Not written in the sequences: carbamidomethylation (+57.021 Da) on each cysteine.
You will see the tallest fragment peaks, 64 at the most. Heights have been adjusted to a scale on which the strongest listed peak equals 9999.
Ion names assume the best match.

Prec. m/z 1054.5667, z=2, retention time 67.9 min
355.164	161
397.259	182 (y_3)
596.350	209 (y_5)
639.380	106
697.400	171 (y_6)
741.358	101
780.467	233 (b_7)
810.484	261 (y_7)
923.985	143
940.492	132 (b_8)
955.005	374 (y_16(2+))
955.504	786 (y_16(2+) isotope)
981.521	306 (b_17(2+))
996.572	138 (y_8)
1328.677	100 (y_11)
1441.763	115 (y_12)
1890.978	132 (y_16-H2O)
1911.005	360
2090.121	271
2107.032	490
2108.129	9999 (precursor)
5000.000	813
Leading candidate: AKPEQIICTAWLTAQHLK
Probability: 0.99
Mods: only the fixed ones
Calculated monoisotopic mass: 2107.1248 Da
Precursor error: -2.8 ppm
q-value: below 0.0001
Residues the ladder does not order: A1-K2, P3-I6, T9-A10, A14-Q15, H16-L17

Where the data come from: The sample under study is from Adineta vaga. Bdelloid rotifer Adineta vaga was exposed to X-ray radiation and its soluble proteome was compared with non-irradiated animals at several times after irradiation. The aim was to find proteins induced by ionizing radiation, such as a horizontally acquired DNA ligase. Conditions of this sample: material: whole animal soluble protein extract. The proteins underwent trypsin digestion. The measurements were made on timsTOF Pro.